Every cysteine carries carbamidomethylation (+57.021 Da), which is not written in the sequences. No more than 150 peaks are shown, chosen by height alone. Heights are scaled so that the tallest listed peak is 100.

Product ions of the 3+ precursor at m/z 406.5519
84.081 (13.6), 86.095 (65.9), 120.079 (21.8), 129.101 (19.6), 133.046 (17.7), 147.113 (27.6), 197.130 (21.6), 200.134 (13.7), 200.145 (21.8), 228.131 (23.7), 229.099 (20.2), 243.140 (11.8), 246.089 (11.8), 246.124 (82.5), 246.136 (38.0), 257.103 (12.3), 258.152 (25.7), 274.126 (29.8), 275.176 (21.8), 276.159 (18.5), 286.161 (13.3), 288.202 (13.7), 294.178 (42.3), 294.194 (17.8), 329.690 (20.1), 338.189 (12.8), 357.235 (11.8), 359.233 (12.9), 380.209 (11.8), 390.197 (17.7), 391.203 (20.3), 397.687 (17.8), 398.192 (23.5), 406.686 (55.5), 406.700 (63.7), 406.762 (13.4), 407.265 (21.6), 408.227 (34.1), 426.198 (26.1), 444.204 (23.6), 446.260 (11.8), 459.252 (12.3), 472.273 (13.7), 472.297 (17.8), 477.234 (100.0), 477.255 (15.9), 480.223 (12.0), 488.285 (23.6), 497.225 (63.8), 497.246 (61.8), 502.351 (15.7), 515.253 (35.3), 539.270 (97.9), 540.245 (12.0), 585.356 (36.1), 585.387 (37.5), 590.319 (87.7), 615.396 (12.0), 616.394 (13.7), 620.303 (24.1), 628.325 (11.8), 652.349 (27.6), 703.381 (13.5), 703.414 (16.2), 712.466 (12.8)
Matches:
* ETVNALISDQK, firm
Monoisotopic mass: 1216.6299 Da; Explained intensity: 29%; Backbone bonds with an ion: 7 of 10; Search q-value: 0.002; Species: Homo sapiens; Measured neutral mass: 1216.634 Da; Stretches of unproven order: E1-N4
Fragment annotation:
477.234,y_4
590.319,y_5
86.095,Imm-L/I
497.225,b_5-H2O
515.253,b_5
147.113,y_1
426.198,b_4-H2O
444.204,b_4
275.176,y_2
390.197,y_3
703.414,y_6
84.081,Imm-K-NH3
628.325,b_6

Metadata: Taxon: Homo sapiens. Recorded for this sample: material: induced pluripotent stem cells; strain: 32R1-P32. enzyme=trypsin. MS instrument: TripleTOF 5600.